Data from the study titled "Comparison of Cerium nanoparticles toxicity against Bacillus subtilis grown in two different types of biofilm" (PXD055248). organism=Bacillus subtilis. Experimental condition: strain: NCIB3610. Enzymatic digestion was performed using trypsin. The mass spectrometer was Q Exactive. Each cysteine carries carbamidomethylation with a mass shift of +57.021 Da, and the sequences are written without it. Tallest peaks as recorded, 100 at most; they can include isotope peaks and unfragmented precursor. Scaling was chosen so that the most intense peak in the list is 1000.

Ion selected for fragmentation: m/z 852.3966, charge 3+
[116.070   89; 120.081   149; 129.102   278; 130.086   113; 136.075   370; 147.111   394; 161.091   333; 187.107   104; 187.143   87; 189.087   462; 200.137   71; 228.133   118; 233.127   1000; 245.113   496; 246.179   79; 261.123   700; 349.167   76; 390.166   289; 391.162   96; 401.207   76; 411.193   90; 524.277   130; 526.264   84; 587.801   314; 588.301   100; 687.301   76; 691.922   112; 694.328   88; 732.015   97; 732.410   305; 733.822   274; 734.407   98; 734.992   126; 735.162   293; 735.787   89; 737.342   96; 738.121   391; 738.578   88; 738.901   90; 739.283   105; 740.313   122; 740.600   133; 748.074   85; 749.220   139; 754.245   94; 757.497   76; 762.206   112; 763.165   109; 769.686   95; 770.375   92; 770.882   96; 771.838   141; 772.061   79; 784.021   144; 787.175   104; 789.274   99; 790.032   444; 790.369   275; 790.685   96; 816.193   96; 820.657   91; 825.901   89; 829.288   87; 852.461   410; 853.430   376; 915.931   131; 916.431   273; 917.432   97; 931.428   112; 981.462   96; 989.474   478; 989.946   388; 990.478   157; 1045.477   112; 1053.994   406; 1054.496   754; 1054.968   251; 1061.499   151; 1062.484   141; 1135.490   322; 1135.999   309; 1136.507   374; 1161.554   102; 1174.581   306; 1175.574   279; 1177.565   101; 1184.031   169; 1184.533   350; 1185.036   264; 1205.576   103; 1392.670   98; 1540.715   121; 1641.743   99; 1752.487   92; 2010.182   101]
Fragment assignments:
ion	m/z
y1 +K	147.111
y2 +V	246.179
y9	1061.499
y10 +I	1174.581
y10^2+	587.801
y11 +W(diox)	1392.670
y12^2+ +F	770.375
y14^2+ +YQ	915.931
y15^2+ +F	989.474
y16^2+ +E	1053.994
y18^2+ +PY	1184.031
b2 +TS	189.087
y1-H2O	129.102
y1-NH3	130.086
y13-NH3^2+	825.901
y16-NH3^2+	1045.477
a2	161.091
internal-PYE	390.166
immonium F	120.081
immonium Y	136.075
y10^2+ isotope	588.301
y12^2+ isotope	770.882
y14^2+ isotope	916.431
y16^2+ isotope	1054.496
y10 isotope	1175.574
y18^2+ isotope	1184.533
y18^2+ 2nd isotope	1185.036
Putative peptide: TSPYEFYQFW(diox)INTDDRDVVK (possible, 40%) / something else (possible, 60%)